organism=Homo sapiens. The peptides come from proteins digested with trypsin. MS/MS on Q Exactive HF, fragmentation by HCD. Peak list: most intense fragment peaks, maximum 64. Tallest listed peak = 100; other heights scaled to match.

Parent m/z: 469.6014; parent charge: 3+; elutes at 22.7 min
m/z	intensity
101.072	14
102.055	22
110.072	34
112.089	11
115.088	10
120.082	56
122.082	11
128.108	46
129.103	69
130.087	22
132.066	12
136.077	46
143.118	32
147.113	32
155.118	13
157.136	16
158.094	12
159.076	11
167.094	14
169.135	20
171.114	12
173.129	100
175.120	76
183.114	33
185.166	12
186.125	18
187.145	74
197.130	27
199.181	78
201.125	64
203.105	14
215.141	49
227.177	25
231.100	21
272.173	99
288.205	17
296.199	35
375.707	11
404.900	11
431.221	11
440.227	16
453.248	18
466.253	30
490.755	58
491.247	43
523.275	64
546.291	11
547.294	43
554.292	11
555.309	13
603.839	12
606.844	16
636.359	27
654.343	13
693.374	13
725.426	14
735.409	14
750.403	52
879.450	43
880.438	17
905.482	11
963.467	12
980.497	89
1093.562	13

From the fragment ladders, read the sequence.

The precursor at m/z 469.6014, charge 3+, has a neutral mass of 1405.782 Da.

y ladder, read from the C-terminal end, beginning with water plus a proton (19.018):
y1 175.120: +156.102 = R
y2 272.173: +97.053 = P
y3 466.253: +194.080 = H(+57.02)
y4 523.275: +57.022 = G
y5 636.359: +113.084 = L/I
y6 750.403: +114.044 = N
y7 879.450: +129.047 = E
y8 980.497: +101.047 = T
From the final y ion to the whole peptide (MH+): 426.29 = an unassigned stretch

That gives [426.29 Da]TENLGH[Carbamidomethyl]PR; these steps do not settle the rest. L stands for leucine or isoleucine, which have the same mass.

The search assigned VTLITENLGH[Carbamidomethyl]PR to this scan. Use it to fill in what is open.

- VTLI: calculated 426.284, observed 426.29
Total: 1405.768 Da calculated, 1405.782 Da from the precursor.

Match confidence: 90%
Peak annotations: 102.06 (Imm-E); 110.07 (Imm-H); 112.09 (Imm-R-17); 143.12 (internal LG-28); 158.09 (y1-17); 171.11 (internal LG); 173.13 (a2); 175.12 (y1); 183.11 (b2-18); 187.15 (internal TL-28); 197.13 (internal TL-18); 199.18 (internal LI-28); 201.13 (b2); 203.11 (internal TE-28); 215.14 (internal TL); 227.18 (internal LI); 231.10 (internal TE); 272.17 (y2); 296.20 (b3-18); 375.71 (y6(2+)); 431.22 (y7-18(2+)); 440.23 (y7(2+)); 466.25 (y3); 490.76 (y8(2+)); 523.28 (y4); 547.29 (y9(2+)); 603.84 (y10(2+)); 636.36 (y5); 750.40 (y6); 879.45 (y7); 963.47 (y8-17); 980.50 (y8)